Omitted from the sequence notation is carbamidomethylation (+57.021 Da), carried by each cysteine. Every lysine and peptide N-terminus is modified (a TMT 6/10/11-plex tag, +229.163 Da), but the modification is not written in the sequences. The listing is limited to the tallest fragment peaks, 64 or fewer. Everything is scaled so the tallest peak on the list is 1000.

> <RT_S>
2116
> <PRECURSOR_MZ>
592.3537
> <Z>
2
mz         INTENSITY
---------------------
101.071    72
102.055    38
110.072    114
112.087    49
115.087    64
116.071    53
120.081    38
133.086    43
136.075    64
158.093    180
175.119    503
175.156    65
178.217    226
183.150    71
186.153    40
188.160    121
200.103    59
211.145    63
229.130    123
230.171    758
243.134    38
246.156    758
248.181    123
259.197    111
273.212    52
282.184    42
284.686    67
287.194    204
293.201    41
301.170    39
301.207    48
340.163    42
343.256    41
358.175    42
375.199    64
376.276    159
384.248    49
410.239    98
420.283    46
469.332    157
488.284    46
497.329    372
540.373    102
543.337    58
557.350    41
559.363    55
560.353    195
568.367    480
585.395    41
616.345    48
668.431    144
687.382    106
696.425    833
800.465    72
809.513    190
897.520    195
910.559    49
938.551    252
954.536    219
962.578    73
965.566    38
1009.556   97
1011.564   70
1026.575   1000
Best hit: GPLAQIEAR
ID confidence: confident, 99%
Close rivals: none in contention
Modified residues: only the fixed ones | Theoretical neutral mass: 1182.6924 Da | Precursor error: +0.4 ppm | Matched intensity: 65% | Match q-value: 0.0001 | From protein: Protein-cysteine N-palmitoyltransferase HHAT-like protein (Hhatl, Q9D1G3) | Position in protein: 409-417 | Residues the ladder does not order: none
Fragment assignments: 696.425 b5 | 246.156 y2 | 230.171 whole tag | 175.119 y1 | 568.367 b4 | 497.329 b3 | 938.551 b7 | 287.194 b1 | 897.520 y8 | 809.513 b6 | 158.093 y1-17 | 469.332 a3 | 668.431 a5 | 229.130 y2-17 | 259.197 a1 | 687.382 y6 | 540.373 a4 | 410.239 PLAQ internal | 800.465 y7 | 101.071 imm Q | 183.150 PL-28 internal | 375.199 y3 | 211.145 PL internal | 200.103 AQ internal | 910.559 a7 | 112.087 imm R-17 | 384.248 b2 | 616.345 y5 | 488.284 y4 | 358.175 y3-17 | 282.184 PLA internal | 243.134 IE internal | 102.055 imm E

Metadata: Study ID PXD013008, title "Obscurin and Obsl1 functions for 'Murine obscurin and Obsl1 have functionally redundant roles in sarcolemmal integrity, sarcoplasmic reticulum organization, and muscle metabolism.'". Sample organism: Mus musculus. Experimental condition: run type: fraction series; material: soleus muscle. Proteolysis: trypsin. Which instrument and fragmentation? LTQ Orbitrap Elite and HCD.